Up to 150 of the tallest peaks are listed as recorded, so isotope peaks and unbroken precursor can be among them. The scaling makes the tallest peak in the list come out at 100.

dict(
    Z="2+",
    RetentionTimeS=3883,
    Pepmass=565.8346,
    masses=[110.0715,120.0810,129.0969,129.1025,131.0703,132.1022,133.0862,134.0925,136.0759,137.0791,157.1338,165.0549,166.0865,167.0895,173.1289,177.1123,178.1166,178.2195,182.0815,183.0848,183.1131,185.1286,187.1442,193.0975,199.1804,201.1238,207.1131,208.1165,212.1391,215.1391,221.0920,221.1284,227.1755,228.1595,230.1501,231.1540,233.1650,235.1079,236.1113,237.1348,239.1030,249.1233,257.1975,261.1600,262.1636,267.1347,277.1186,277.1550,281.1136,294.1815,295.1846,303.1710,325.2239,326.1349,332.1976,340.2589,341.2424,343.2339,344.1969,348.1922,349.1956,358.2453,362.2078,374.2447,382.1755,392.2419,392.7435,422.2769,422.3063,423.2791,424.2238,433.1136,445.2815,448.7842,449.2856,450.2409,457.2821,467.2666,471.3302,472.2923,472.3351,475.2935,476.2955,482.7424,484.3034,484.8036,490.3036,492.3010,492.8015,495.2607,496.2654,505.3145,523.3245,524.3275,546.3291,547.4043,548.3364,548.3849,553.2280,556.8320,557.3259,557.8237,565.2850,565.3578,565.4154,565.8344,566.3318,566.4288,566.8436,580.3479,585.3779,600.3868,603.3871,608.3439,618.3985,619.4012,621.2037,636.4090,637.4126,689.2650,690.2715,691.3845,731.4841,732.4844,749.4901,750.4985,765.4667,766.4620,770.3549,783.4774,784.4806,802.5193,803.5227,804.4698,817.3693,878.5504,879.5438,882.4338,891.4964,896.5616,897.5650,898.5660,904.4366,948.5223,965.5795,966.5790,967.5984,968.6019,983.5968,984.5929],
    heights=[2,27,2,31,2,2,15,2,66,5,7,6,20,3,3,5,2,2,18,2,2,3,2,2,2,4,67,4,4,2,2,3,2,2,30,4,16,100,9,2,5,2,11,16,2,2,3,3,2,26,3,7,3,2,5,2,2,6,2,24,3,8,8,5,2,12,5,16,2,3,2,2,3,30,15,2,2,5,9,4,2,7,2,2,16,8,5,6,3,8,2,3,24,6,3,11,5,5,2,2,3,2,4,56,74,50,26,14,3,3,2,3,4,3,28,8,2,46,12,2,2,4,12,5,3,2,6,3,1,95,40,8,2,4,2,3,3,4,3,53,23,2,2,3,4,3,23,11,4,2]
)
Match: YAIFLTKKF
Match confidence: very strong, 99%
Molecular formula: C58H87N11O12 | Precursor error: +1.0 ppm | Explained intensity: 73% | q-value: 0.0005 | Source protein: Protein AMBP (AMBP, P02760) | Location: 130-138 | Organism: Homo sapiens | Order not fixed by the main ion series: none
Peak identities: b2 = 235.1079; y6 = 783.4774; a2 = 207.1131; Imm-Y = 136.0759; y7 = 896.5616; precursor²⁺ = 565.8344; y5 = 636.4090; y6 isotope = 784.4806; int TK = 230.1501; y7²⁺ = 448.7842; y5-H2O = 618.3985; Imm-F = 120.0810; y2 = 294.1815; precursor²⁺ isotope = 566.3318; b3 = 348.1922; y4 = 523.3245; y7 isotope = 897.5650; y8 = 967.5984; y1 = 166.0865; int IF = 261.1600; int IF-CO = 233.1650; y3 = 422.2769; y8²⁺ = 484.3034; y7²⁺ isotope = 449.2856; y5 isotope = 637.4126; y6²⁺ = 392.2419; int KK = 257.1975; y8 isotope = 968.6019; int LTKK = 471.3302; b2 isotope = 236.1113; y8²⁺ isotope = 484.8036; b4 = 495.2607; y5-H2O isotope = 619.4012; int TKK = 358.2453; int FLT = 362.2078; y8-H2O²⁺ = 475.2935; int AI-CO = 157.1338; int LTK = 343.2339; y4 isotope = 524.3275; y6-H2O = 765.4667; Imm-Y isotope = 137.0791; a4 = 467.2666; int IFL = 374.2447; y6²⁺ isotope = 392.7435; int FLTK = 490.3036; int AIF = 332.1976; a2 isotope = 208.1165; int TK-H2O = 212.1391; b6-H2O = 691.3845; b8 = 965.5795; int TK isotope = 231.1540; a5 = 580.3479; y7-H2O = 878.5504; y3 isotope = 423.2791; int AI = 185.1286; precursor-NH3²⁺ = 557.3259; int AIFL = 445.2815; y2 isotope = 295.1846; b3 isotope = 349.1956; y1 isotope = 167.0895; b5 = 608.3439; y4-H2O = 505.3145; int LTK-H2O = 325.2239; b8 isotope = 966.5790; y2-NH3 = 277.1550; int LT = 215.1391; int IF isotope = 262.1636; int LTKK isotope = 472.3351; b4 isotope = 496.2654; y7 2nd isotope = 898.5660; precursor-NH3²⁺ isotope = 557.8237; precursor-H2O²⁺ = 556.8320; int FLT-H2O = 344.1969; int LT-CO = 187.1442

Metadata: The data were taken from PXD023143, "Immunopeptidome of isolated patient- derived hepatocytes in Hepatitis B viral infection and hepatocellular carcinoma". Origin (species): Homo sapiens. Conditions of this sample: extract: HLA-I bound peptides (immunoprecipitation). The peptides under study were measured in the absence of a protease digestion step. For these measurements the instrument was Orbitrap Fusion Lumos and fragmentation was done by HCD.